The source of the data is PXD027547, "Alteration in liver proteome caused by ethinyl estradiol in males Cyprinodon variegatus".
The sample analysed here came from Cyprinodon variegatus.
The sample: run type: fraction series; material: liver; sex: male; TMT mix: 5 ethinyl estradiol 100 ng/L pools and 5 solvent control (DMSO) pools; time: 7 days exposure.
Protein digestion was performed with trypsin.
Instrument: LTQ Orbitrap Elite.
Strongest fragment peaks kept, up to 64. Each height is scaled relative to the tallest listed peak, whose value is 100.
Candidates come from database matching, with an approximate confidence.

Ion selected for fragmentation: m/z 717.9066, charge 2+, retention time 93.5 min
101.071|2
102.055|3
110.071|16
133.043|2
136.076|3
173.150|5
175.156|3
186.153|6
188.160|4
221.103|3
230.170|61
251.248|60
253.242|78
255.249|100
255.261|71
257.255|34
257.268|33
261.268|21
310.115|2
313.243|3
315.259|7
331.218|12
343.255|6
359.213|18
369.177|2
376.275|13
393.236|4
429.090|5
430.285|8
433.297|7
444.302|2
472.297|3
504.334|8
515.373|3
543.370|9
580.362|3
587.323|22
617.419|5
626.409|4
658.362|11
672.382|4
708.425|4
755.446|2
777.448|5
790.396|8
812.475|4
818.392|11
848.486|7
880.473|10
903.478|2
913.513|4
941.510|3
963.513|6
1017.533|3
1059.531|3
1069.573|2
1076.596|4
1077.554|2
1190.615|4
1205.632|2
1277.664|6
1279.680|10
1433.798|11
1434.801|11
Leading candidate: [+229.1629]-EIDAC[+57.0215]LQK[+229.1629] [confident]
Theoretical neutral mass: 1433.7954 Da; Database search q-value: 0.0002; Protein: unspecific monooxygenase (A0A3Q2CTM9)
Matched peaks: 376.275 is y1+ | 504.334 is y2+ | 617.419 is y3+ | 777.448 is y4+ | 848.486 is y5+ | 963.513 is y6+ | 1076.596 is y7+ | 359.213 is b1+ | 472.297 is b2+ | 587.323 is b3+ | 658.362 is b4+ | 818.392 is b5+ | 1059.531 is b7+ | 331.218 is a1+ | 444.302 is a2+ | 790.396 is a5+ | 1434.801 is prec+ | 101.071 is imm(Q) | 102.055 is imm(E) | 133.043 is imm(C(cam)) | 230.170 is cleaved tag